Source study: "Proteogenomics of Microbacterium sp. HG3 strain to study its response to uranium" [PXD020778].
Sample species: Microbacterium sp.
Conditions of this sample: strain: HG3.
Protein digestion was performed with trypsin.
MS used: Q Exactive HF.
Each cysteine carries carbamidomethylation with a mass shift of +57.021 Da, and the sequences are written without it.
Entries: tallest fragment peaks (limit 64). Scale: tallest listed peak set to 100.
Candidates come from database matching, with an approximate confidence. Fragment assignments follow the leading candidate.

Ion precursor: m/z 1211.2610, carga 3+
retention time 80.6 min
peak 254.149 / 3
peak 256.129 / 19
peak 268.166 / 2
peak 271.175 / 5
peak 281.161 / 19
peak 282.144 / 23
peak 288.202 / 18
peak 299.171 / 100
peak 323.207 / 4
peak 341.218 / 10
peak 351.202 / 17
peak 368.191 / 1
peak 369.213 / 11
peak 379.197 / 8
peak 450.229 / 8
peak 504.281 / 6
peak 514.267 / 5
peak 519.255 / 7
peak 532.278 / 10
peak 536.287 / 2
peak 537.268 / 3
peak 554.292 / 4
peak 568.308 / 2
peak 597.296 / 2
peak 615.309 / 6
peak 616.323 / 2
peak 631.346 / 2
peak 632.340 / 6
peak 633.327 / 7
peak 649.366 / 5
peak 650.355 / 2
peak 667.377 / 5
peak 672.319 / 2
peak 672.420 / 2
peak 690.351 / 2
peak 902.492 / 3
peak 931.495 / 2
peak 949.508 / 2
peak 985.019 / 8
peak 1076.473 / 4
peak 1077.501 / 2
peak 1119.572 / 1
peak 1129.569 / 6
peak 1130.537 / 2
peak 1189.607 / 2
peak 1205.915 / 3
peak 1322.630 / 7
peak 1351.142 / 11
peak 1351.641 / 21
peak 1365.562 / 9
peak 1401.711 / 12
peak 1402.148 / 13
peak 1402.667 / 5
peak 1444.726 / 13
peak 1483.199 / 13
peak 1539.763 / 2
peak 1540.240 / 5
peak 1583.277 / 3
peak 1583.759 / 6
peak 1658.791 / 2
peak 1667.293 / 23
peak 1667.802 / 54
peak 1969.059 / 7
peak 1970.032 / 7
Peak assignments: 288.202 = y2; 902.492 = y8; 1189.607 = y11; 1444.726 = y14; 949.508 = y18++; 1969.059 = y19; 985.019 = y19++; 1129.569 = y22++; 1322.630 = y26++; 1351.142 = y27++; 1483.199 = y29++; 1539.763 = y30++; 1583.277 = y31++; 1667.293 = y33++; 299.171 = b3; 554.292 = b6; 667.377 = b7; 931.495 = b9; 1658.791 = y33-NH3++; 281.161 = b3-H2O; 282.144 = b3-NH3; 379.197 = b4-NH3; 450.229 = b5-NH3; 536.287 = b6-H2O; 537.268 = b6-NH3; 649.366 = b7-H2O; 650.355 = b7-NH3; 271.175 = a3; 256.129 = int(PAS); 268.166 = int(AVP); 369.213 = int(PASI); 532.278 = int(PASIY); 633.327 = int(PASIYT); 1351.641 = y27++ 13C; 1667.802 = y33++ 13C
Putative peptide: QAVPASIYTGPSSDSSDAPSRIPSAASETEALAELR, probability 90%
Measured neutral mass: 3630.761 Da; Order taken from the database: Q1-V3, P4-A5, Y8-T9, P11-D14, S15-D17, P19-I22, P23-A25, A26-E28, T29-E34, L35-R36